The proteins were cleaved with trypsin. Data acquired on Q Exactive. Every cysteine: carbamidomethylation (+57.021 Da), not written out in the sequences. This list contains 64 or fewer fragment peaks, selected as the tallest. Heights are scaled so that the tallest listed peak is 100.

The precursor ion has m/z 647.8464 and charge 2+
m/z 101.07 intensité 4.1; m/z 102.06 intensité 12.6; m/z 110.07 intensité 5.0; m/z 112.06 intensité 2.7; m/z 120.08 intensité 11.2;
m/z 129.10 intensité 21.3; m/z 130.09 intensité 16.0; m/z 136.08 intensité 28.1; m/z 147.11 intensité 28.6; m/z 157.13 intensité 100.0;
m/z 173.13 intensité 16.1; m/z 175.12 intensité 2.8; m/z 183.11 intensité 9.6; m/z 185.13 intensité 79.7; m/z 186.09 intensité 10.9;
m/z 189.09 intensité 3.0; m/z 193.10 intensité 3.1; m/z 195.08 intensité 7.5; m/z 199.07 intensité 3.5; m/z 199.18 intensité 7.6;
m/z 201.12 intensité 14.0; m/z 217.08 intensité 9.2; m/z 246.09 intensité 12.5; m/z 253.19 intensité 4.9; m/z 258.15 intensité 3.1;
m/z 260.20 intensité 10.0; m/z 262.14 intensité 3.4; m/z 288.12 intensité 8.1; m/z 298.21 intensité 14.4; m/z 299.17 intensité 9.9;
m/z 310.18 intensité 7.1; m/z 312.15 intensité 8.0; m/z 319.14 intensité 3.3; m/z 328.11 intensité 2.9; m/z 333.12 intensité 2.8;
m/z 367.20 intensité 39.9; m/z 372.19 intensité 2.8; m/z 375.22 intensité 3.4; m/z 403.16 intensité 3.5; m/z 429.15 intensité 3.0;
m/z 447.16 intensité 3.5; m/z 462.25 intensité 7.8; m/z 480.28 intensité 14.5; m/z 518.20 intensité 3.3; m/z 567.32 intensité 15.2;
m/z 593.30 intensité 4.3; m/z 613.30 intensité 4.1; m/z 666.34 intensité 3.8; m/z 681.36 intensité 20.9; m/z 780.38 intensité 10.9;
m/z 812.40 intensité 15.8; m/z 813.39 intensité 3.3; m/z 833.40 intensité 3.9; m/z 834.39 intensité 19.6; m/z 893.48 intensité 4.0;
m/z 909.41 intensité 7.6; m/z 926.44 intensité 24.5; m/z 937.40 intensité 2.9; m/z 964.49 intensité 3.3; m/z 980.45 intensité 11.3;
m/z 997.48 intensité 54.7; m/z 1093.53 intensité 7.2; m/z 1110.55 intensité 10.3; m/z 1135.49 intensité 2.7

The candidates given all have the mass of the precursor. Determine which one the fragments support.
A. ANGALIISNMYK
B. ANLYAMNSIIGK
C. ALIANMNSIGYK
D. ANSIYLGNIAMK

Option C. Ion types: b and y; matched: 3 for A, 3 for B, 12 for C and 3 for D.

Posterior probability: 0.99
Labelled peaks: y1 at 147.11; y2 at 310.18; y3 at 367.20; y4 at 480.28; y5 at 567.32; y6 at 681.36; y7 at 812.40; y8 at 926.44; y9 at 997.48; y10 at 1110.55; b2 at 185.13; b3 at 298.21; y1-H2O at 129.10; y1-NH3 at 130.09; y8-NH3 at 909.41; y9-NH3 at 980.45; y10-NH3 at 1093.53; a2 at 157.13; internal-SI-CO at 173.13; internal-SI-H2O at 183.11; internal-AN at 186.09; internal-SI at 201.12; internal-NM at 246.09; internal-SIG at 258.15; internal-IAN at 299.17; internal-MNS at 333.12; internal-NSIG at 372.19; internal-NMNS at 447.16; Y immonium at 136.08